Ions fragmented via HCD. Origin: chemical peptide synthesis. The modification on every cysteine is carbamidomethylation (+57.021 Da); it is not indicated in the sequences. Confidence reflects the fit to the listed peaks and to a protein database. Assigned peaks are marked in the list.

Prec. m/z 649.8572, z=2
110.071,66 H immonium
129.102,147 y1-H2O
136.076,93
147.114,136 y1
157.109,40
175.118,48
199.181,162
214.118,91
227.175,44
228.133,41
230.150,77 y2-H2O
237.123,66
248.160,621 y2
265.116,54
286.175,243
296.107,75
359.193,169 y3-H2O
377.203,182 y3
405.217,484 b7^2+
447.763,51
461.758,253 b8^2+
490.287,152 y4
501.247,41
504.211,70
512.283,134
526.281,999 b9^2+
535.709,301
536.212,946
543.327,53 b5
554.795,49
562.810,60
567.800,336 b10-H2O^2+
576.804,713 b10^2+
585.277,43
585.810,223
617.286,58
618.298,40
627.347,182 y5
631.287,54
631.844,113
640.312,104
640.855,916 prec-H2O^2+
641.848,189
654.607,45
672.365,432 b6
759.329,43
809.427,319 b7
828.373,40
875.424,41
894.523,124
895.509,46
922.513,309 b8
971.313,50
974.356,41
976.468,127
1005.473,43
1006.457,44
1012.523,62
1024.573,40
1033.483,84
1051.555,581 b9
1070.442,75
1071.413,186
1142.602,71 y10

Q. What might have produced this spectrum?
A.
  RSLSVEHLETK, probability 0.99

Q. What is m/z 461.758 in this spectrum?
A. The ion b8^2+ gives the peak at m/z 461.758; it corresponds to the first 8 residues (RSLSVEHL), charge 2+.

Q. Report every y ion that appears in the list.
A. y1, y2, y3, y4, y5 and y10.